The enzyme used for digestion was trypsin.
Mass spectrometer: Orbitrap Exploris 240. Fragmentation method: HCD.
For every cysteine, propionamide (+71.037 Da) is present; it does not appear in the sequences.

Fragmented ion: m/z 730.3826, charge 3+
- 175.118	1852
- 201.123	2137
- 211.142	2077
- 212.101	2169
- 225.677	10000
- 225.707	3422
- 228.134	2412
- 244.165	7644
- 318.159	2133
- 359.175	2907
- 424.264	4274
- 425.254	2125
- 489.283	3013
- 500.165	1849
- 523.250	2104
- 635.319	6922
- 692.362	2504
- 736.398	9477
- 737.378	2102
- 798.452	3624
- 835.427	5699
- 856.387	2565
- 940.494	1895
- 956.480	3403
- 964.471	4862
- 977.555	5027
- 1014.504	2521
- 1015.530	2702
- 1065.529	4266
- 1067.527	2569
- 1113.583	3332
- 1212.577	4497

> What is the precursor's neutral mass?
Neutral mass = 3 × (m/z − 1.00728) = 2188.126 Da.

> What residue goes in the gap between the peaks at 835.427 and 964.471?
It works out to 129.044, which fits glutamate (E) (residue mass 129.043).

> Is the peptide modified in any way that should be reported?
No.

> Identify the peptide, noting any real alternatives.
* RVPAPTNLQFTEVTPESFR, probability 99%

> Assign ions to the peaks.
175.118 y1, 201.123 internal-VT, 228.134 internal-NL, 318.159 y5(2+), 424.264 b4, 425.254 b8(2+), 489.283 b9(2+), 635.319 y5, 736.398 b7, 835.427 y7, 964.471 y8, 977.555 b9, 1065.529 y9, 1212.577 y10